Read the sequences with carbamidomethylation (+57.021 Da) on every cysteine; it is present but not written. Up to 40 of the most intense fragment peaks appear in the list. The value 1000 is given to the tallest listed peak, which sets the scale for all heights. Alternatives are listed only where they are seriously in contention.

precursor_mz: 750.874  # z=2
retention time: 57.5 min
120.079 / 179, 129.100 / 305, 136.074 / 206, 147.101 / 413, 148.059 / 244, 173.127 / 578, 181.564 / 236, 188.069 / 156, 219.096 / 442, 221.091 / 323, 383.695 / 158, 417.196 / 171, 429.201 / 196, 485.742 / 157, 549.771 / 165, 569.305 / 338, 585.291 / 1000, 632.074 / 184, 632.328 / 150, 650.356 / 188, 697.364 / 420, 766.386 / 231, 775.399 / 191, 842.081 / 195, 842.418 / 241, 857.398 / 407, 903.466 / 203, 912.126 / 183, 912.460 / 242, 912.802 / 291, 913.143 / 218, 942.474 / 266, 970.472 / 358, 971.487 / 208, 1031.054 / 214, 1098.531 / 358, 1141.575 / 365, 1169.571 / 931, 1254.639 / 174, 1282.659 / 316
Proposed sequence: RDSPIQCIQAIAE (prob. 99%)
Modified residues: only the fixed ones; Monoisotopic mass: 1499.7402 Da; Backbone bonds with an ion: 8 of 12; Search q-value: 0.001; Species: Homo sapiens; Precursor neutral mass: 1499.733 Da; Residues whose order the peaks leave open: R1-I5
Peak annotations:
120.079 / 179 (?), 129.100 / 305 (?), 136.074 / 206 (?), 147.101 / 413 (?), 148.059 / 244 (y1), 173.127 / 578 (?), 181.564 / 236 (?), 188.069 / 156 (?), 219.096 / 442 (y2), 221.091 / 323 (?), 383.695 / 158 (?), 417.196 / 171 (?), 429.201 / 196 (b7++), 485.742 / 157 (b8++), 549.771 / 165 (b9++), 569.305 / 338 (b5), 585.291 / 1000 (b10++), 632.074 / 184 (?), 632.328 / 150 (?), 650.356 / 188 (?), 697.364 / 420 (b6), 766.386 / 231 (?), 775.399 / 191 (?), 842.081 / 195 (?), 842.418 / 241 (?), 857.398 / 407 (b7), 903.466 / 203 (?), 912.126 / 183 (?), 912.460 / 242 (?), 912.802 / 291 (?), 913.143 / 218 (?), 942.474 / 266 (?), 970.472 / 358 (b8), 971.487 / 208 (?), 1031.054 / 214 (?), 1098.531 / 358 (b9), 1141.575 / 365 (a10), 1169.571 / 931 (b10), 1254.639 / 174 (?), 1282.659 / 316 (b11)

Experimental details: Sample species: Homo sapiens. The peptides were analyzed without enzymatic digestion. Instrument: Orbitrap Eclipse, HCD.